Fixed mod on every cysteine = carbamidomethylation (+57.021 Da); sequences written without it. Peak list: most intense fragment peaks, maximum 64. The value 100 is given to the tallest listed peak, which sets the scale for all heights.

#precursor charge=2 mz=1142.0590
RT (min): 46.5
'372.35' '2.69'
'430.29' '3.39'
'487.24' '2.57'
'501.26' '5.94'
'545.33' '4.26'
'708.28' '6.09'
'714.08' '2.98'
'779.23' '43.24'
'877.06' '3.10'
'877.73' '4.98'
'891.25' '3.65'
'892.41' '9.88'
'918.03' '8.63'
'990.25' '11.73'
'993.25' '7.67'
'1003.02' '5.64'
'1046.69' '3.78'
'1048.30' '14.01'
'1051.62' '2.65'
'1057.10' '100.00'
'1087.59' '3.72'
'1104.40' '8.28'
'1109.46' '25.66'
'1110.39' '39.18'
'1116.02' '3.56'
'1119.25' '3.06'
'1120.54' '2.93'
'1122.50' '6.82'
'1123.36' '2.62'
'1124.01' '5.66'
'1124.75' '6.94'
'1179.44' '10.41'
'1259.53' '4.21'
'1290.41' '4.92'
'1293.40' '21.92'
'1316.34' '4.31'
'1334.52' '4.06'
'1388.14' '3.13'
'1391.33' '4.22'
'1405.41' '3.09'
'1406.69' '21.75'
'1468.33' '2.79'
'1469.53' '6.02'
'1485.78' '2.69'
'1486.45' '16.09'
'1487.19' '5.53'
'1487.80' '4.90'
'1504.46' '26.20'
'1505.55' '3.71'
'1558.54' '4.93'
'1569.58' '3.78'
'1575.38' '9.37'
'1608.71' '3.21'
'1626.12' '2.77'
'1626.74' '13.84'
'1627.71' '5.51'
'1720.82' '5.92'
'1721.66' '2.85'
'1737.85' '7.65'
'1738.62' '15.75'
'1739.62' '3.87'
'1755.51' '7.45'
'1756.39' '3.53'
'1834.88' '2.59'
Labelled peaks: 708.28 (y5), 714.08 (b7), 779.23 (y6), 892.41 (y7), 990.25 (b9), 993.25 (y8), 1048.30 (y18-18^2 or y18-17^2), 1057.10 (y18^2), 1104.40 (b10), 1122.50 (y9), 1123.36 (y9 isotope), 1179.44 (y10), 1290.41 (b12), 1293.40 (y11), 1391.33 (b13), 1406.69 (y12), 1486.45 (b14-18), 1504.46 (b14), 1505.55 (b14 isotope), 1558.54 (b15-17), 1569.58 (y13), 1575.38 (b15), 1608.71 (y14-18), 1626.74 (y14), 1627.71 (y14 isotope), 1720.82 (b16-18), 1738.62 (b16), 1739.62 (b16 isotope), 1755.51 (y15), 1756.39 (y15 isotope)
Shortlist: {"AVPFIEGYLNGETIAYHEPY": 0.99}
Calculated mass: 2282.0895 Da
Share of listed intensity explained: 67%
Cleavage: one end was not made by the enzyme
Order taken from the database: A1-V2, P3-I5, H17-Y20

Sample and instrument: The study's record names Acetobacterium wieringae and Anaerotignum neopropionicum DSM 3847. Recorded for this sample: strain: Acetobacterium wieringae strain JM + Anaerotignum neopropionicum DSM 3847; material: cell pellet; treatment: carbon monoxide with 20 mM acetate; medium: basal medium with 1 mM formate, 0.1 g/L yeast extract, 20 mM acetate, CO/N2/CO2 (50:30:20) headspace; time: day 4; extract: SDS lysate, in-gel trypsin digest; fraction: gel slice 1. The protease used was trypsin. The measurements used LTQ Orbitrap as the mass spectrometer and CID for fragmentation. Low-resolution MS/MS; allow 0.5 m/z on fragment masses.